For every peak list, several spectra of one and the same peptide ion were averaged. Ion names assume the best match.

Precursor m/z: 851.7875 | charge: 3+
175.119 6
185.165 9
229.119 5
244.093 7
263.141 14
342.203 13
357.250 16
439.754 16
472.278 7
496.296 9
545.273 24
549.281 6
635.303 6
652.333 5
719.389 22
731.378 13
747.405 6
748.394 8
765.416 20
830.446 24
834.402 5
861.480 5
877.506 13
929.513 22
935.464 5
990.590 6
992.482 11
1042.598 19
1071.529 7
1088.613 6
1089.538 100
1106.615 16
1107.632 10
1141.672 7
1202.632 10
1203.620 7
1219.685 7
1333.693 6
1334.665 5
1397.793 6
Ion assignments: 357.25 is y3 +PLK, 472.28 is y4 +D, 731.38 is y6 +C(+57.02)V, 830.45 is y7 +V, 929.51 is y8 +V, 1042.60 is y9 +L, 1141.67 is y10 +V, 185.17 is a2, 342.20 is internal EVL
Leading candidate: IVNAEN(+0.98)TLLNEAEVLVVC(+57.02)VDPLK
Probability: 35%
Alternative assignments: IVNAENTLLN(+0.98)EAEVLVVC(+57.02)VDPLK [30%]; IVN(+0.98)AENTLLNEAEVLVVC(+57.02)VDPLK [25%]
The site of the modification is ambiguous.
From protein: Acyl-CoA thioester hydrolase YbgC (ybgC, P0A8Z3)
Location: 96-118
Species: Escherichia coli

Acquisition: Species: Escherichia coli. Fragmentation mode: HCD.